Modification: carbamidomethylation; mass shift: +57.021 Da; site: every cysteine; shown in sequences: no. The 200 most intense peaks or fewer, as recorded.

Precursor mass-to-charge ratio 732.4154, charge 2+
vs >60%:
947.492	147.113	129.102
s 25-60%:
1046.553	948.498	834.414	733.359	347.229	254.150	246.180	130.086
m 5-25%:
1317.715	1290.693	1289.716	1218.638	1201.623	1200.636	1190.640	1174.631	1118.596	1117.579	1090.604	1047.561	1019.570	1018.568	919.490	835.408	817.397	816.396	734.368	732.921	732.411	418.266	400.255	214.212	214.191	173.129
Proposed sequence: RYAGLGDTIVATVK (confidence 90%)
Mods: none | Monoisotopic mass: 1462.8144 Da | Backbone bonds with an ion: 6 of 13 | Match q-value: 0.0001 | From protein: 50S ribosomal protein L14 (rplN, A0ACD4B3V3) | Location: 31-44 | Neutral mass: 1462.816 Da | Residues the ladder does not order: R1-T8
Annotated peaks:
129.10,y1-H2O
130.09,y1-NH3
147.11,y1
246.18,y2
347.23,y3
400.26,y4-H2O
418.27,y4
732.41,precursor++
816.40,b8-H2O
817.40,b8-H2O isotope
834.41,b8
947.49,b9
948.50,b9 isotope
1018.57,a10
1019.57,a10 isotope
1046.55,b10
1047.56,b10 isotope
1200.64,b12-H2O
1201.62,b12-NH3
1218.64,b12
1289.72,y13-H2O
1290.69,y13-NH3
1317.72,b13

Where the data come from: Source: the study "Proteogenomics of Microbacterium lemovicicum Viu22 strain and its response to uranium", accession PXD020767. The sample originates from Microbacterium sp. LEw-1055. Sample conditions: strain: Viu22. Peptides were generated by digestion with trypsin. Data were collected on Q Exactive HF.